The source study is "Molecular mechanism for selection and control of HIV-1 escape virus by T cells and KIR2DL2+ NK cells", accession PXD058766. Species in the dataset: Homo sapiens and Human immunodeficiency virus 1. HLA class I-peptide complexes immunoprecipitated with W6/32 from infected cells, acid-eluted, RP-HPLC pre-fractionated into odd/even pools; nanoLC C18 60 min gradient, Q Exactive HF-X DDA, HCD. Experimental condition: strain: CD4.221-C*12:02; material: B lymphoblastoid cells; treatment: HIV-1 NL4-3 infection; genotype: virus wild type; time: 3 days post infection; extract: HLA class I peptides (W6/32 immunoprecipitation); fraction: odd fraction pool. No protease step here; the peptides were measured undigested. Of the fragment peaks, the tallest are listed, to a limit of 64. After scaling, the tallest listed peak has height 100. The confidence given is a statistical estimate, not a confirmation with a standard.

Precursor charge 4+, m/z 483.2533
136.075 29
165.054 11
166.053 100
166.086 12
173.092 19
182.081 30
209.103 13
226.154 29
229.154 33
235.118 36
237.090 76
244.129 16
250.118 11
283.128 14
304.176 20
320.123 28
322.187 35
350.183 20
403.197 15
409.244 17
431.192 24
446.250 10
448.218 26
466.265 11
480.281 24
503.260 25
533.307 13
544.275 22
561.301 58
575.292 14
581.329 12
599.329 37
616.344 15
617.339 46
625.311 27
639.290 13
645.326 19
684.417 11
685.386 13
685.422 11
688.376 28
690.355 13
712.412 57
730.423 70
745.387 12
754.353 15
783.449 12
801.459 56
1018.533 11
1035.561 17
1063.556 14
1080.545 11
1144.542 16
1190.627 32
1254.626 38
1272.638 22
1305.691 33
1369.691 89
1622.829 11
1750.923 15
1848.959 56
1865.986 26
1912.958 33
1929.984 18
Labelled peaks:
| m/z | ion |
|---|---|
| 136.08 | imm. Y |
| 235.12 | y_2-H2O+ |
| 244.13 | b_2+ |
| 320.12 | internal-DGF |
| 350.18 | y_3+ |
| 431.19 | b_4-NH3+ |
| 448.22 | b_4+ |
| 503.26 | internal-PKNY |
| 533.31 | a_5+ |
| 544.28 | b_5-NH3+ |
| 561.30 | b_5+ |
| 616.34 | internal-PKNYI |
| 625.31 | y_5+ |
| 690.36 | y_6-CH4SO+ |
| 745.39 | internal-PKNYIE |
| 754.35 | y_6+ |
| 1035.56 | a_9+ |
| 1063.56 | b_9+ |
| 1080.55 | y_9-CH4SO+ |
| 1144.54 | y_9+ |
| 1254.63 | y_10-H2O+ |
| 1272.64 | y_10+ |
| 1305.69 | b_11+ |
| 1369.69 | y_11+ |
| 1750.92 | b_15-CH4SO+ |
| 1929.98 | precursor+ |
Leading candidate: KDGFIPKNYIEM[Oxidation]KPHP
Conf.: confident, 99%
Calculated monoisotopic mass: 1928.9819 Da
Cleavages seen: 9 of 15
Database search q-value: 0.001
Source protein: Growth factor receptor-bound protein 2 (GRB2, P62993)
Protein positions: 44-59
Neutral mass: 1928.984 Da
Residues the ladder does not order: K1-D2, G3-F4, N8-Y9, M12-K13, P14-P16